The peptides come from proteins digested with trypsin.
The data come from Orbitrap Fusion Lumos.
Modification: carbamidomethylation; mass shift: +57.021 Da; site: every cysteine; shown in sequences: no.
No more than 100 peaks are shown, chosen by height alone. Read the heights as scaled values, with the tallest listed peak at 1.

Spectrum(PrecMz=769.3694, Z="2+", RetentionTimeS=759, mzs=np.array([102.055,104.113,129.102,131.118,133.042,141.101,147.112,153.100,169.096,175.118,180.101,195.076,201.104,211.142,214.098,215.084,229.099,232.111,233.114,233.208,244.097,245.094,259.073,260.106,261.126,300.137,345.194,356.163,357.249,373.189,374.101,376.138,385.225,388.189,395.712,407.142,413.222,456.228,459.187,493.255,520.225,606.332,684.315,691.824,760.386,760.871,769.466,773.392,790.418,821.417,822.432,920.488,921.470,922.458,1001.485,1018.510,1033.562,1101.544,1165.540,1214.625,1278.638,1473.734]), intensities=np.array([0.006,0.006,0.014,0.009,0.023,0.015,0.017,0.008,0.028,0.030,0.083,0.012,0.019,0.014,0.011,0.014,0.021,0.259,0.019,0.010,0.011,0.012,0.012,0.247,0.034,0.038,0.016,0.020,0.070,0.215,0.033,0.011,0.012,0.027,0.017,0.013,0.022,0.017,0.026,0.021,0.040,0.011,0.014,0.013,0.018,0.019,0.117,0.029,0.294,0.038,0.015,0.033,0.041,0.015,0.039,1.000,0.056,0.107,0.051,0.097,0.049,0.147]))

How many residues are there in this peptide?
It has 13 residues.

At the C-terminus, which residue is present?
Residue: arginine (R).

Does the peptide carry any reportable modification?
Yes, report oxidation on M4.

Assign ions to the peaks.
- a1, 133.042
- y1, 175.118
- internal PM-CO, 201.104
- internal PM, 229.099
- a2, 232.111
- a2 isotope, 233.114
- internal M(ox)P, 245.094
- b2, 260.106
- internal LM(ox), 261.126
- a3, 345.194
- b3, 373.189
- internal M(ox)PM, 376.138
- y7++, 395.712
- b4-CH4SO, 456.228
- y4, 493.255
- b4, 520.225
- y5, 606.332
- b6-CH4SO, 684.315
- y7-NH3, 773.392
- y7, 790.418
- y8, 921.470
- y9-NH3, 1001.485
- y9, 1018.510
- y10-CH4SO, 1101.544
- y10, 1165.540
- y11-CH4SO, 1214.625
- y11, 1278.638

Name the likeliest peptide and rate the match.
CVLM(ox)PMPSLGFNR
Match confidence: 0.99

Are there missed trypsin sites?
It has none.

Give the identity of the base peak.
What appears at m/z 1018.510 is y9, namely the last 9 residues (PMPSLGFNR), charge 1+.

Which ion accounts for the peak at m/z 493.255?
That's y4 at m/z 493.255, in other words the last 4 residues (GFNR), charge 1+.